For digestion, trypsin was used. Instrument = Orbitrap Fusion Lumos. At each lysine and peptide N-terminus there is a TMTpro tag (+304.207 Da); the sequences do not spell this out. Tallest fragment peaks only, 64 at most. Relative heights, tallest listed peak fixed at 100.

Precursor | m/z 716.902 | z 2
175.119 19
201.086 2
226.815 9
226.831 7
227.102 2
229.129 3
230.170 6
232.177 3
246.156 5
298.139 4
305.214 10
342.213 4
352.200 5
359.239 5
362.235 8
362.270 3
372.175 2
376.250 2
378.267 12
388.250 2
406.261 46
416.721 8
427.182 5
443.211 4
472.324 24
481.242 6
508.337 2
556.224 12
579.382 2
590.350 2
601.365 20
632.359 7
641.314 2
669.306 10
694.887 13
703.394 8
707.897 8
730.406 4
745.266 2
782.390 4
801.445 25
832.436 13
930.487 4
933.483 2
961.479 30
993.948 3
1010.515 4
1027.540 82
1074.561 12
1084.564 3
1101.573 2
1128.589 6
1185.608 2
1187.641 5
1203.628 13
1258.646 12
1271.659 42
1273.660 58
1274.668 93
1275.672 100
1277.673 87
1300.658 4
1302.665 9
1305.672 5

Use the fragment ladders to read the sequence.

A precursor at m/z 716.902 with charge 2+ means a neutral mass of 1431.789 Da.

Stepping through the y ions from the C-terminus, beginning from water plus a proton (19.018):
y1 175.119: +156.101 = R
y2 246.156: +71.037 = A
y3 359.239: +113.083 = L/I
y4 472.324: +113.085 = L/I
y5 601.365: +129.041 = E
y6 730.406: +129.041 = E
y7 801.445: +71.039 = A
y8 930.487: +129.042 = E
y9 1027.540: +97.053 = P
Taking the last y ion from MH+ leaves 405.26 = T with the terminal +304.21

b ladder from the N-terminus, baseline proton = 1.007:
b1 406.261: +405.254 = T with the terminal +304.21
b3 632.359: +226.098 = a gap that could be E + P
b4 703.394: +71.035 = A
b5 832.436: +129.042 = E
b6 961.479: +129.043 = E
b7 1074.561: +113.082 = L/I
b8 1187.641: +113.080 = L/I
From: last b ion; to: whole peptide (MH+ - H2O); difference: 227.15 = a gap that could be A + R, or L/I + N, or Q + V

matched_peptide = TPEAEEIIAR; calculated_mass = 1431.789 Da. Caveat: nothing in these steps tells L from I.

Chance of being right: 0.99
Explained peaks:
1027.540 y9
406.261 b1
961.479 b6
801.445 y7
472.324 y4
601.365 y5
175.119 y1
832.436 b5
378.267 a1
1074.561 b7
556.224 PEAEE internal
669.306 PEAEEI internal
305.214 cleaved tag
707.897 precursor-18^2
703.394 b4
632.359 b3
427.182 PEAE internal
359.239 y3
246.156 y2
1187.641 b8
1010.515 y9-17
298.139 PEA internal
730.406 y6
342.213 y3-17
443.211 AEEI internal
930.487 y8
229.129 y2-17
933.483 a6
372.175 EEI internal